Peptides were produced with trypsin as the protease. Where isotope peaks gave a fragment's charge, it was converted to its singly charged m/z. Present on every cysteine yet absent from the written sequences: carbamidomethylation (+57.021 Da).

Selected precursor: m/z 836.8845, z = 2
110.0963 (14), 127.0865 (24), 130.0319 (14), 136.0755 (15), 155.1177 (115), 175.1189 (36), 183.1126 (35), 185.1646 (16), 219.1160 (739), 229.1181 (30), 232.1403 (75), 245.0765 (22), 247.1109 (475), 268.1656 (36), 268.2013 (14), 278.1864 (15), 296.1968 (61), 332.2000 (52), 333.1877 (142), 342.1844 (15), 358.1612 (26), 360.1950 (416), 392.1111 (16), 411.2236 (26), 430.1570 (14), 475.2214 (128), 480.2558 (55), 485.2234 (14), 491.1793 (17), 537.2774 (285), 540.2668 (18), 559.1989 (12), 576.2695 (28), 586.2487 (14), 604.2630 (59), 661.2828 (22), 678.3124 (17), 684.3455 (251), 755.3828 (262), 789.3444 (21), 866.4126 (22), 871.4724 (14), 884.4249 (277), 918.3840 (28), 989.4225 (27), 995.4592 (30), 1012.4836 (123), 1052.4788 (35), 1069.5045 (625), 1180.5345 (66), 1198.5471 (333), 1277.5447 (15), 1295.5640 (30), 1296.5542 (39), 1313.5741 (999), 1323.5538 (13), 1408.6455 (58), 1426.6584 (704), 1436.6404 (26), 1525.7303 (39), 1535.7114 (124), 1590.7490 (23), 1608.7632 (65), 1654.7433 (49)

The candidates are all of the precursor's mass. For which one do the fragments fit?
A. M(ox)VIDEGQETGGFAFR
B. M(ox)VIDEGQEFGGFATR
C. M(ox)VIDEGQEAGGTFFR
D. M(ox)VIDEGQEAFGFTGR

(D)

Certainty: 0.99
Ion assignments:
y1+	175.12
y2+	232.14
y3+	333.19
y4+	480.26
y5+	537.28
y6+	684.35
y7+	755.38
y8+	884.42
y9+	1012.48
y10+	1069.50
y11+	1198.55
y12+	1313.57
y13+	1426.66
y14+	1525.73
b2+	247.11
b3+	360.20
b4+	475.22
b5+	604.26
b6+	661.28
b7+	789.34
b8+	918.38
b9+	989.42
y8-H2O+	866.41
y9-NH3+	995.46
y10-NH3+	1052.48
y11-H2O+	1180.53
y12-H2O+	1295.56
y12-NH3+	1296.55
y13-H2O+	1408.65
b2-CH4SO+	183.11
b3-CH4SO+	296.20
b3-H2O+	342.18
b4-CH4SO+	411.22
b5-CH4SO+	540.27
b5-H2O+	586.25
b12-NH3+	1323.55
a2+	219.12
a3+	332.20
a5+	576.27
ID internal	229.12
DE internal	245.08
IDE internal	358.16
DEGQ internal	430.16